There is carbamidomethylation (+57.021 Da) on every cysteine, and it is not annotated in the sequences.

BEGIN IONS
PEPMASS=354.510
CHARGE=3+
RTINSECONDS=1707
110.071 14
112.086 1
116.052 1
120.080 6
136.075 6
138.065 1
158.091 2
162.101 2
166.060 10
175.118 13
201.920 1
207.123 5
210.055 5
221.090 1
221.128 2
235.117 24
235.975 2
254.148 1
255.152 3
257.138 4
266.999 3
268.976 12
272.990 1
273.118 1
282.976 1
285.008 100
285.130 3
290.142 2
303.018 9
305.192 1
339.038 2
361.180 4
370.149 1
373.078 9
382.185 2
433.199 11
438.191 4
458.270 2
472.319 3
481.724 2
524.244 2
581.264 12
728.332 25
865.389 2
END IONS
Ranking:
1. VPHFGYADR [0.99]
Modifications: none
Elemental formula: C49H68N14O13
Explained intensity: 32%
Cleavages seen: 8 of 8
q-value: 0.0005
Neutral mass: 1060.508 Da
Fragment ions: 110.071 -> imm H, 112.086 -> imm R-NH3, 120.080 -> imm F, 136.075 -> imm Y, 158.091 -> y1-NH3, 175.118 -> y1, 273.118 -> y2-NH3, 290.142 -> y2, 361.180 -> y3, 382.185 -> PHF internal, 433.199 -> y7++, 481.724 -> y8++, 524.244 -> y4, 581.264 -> y5, 728.332 -> y6, 865.389 -> y7

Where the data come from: Digestion enzyme: trypsin. The mass spectrometer used for acquisition was Q Exactive HF-X.